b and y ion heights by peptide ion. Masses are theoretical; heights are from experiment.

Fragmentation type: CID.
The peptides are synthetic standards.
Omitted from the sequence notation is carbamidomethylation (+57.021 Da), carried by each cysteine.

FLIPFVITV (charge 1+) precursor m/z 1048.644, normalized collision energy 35
717.433;999 = b6|675.408;948 = y6|830.517;799 = b7|931.565;374 = b8|788.492;118 = y7|618.365;40 = b5|374.244;19 = b3|431.286;10 = y4|471.297;5 = b4|578.355;3 = y5|
332.218;3 = y3|901.576;3 = y8

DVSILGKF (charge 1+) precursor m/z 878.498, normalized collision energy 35
763.471;999 = y7|464.287;957 = y4|528.303;942 = b5|415.219;747 = b4|664.403;721 = y6|585.324;708 = b6|351.203;699 = y3|577.371;386 = y5|713.419;379 = b7|294.181;296 = y2|
302.135;227 = b3

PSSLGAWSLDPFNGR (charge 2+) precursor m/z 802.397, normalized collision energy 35
590.305;999 = y5|1014.489;531 = b10|905.448;368 = y8|1091.527;325 = y9|705.331;237 = y6|1219.585;172 = y11|699.346;119 = b7|818.416;97 = y7|1162.564;92 = y10|786.378;91 = b8|
513.267;89 = b6|899.462;75 = b9|710.354;44 = y13 2+|442.230;25 = b5|1332.670;25 = y12|1419.702;22 = y13|1372.653;21 = b13|1429.675;20 = b14|272.124;16 = b3|493.252;15 = y4|
346.183;12 = y3|546.267;10 = y9 2+|1258.610;10 = b12|610.296;9 = y11 2+|385.208;9 = b4|453.227;7 = y8 2+|1111.542;3 = b11|232.140;2 = y2|1506.734;1 = y14

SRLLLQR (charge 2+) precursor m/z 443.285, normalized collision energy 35
642.430;999 = y5|711.451;887 = b6|583.393;636 = b5|416.262;521 = y3|529.346;515 = y4|175.119;492 = y1|470.309;387 = b4|244.140;257 = b2|303.178;161 = y2|357.224;112 = b3|
356.229;36 = b6 2+|292.200;30 = b5 2+|265.176;2 = y4 2+|798.531;1 = y6